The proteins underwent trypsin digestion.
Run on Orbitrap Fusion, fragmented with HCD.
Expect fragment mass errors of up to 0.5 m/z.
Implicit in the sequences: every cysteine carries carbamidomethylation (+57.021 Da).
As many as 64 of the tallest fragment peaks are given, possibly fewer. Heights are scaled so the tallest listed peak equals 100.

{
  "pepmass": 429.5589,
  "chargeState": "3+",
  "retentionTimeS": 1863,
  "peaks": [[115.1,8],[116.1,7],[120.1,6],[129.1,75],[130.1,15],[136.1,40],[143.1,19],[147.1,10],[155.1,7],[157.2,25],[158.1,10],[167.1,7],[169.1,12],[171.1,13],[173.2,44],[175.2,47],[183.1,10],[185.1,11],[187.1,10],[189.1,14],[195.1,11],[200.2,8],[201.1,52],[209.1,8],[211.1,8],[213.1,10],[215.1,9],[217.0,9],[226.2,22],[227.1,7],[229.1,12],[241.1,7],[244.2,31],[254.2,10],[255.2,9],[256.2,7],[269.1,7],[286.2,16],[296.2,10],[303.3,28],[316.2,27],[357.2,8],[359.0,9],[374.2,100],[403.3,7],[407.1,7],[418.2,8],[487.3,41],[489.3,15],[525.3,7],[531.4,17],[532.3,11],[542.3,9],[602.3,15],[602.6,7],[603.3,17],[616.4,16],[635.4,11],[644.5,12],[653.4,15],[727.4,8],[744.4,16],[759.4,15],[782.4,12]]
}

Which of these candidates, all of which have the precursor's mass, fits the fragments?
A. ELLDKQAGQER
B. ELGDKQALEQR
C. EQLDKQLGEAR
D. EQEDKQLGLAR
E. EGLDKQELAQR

(E)

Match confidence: 0.99
Annotated peaks:
* 374.2 = y3
* 175.2 = y1
* 487.3 = y4
* 244.2 = y4++
* 303.3 = y2
* 157.2 = y1-H2O
* 616.4 = y5
* 744.4 = y6
* 286.2 = y2-NH3
* 653.4 = b6-H2O
* 782.4 = b7-H2O
* 169.1 = b2-H2O
* 187.1 = b2
* 357.2 = y3-NH3
* 525.3 = b5-H2O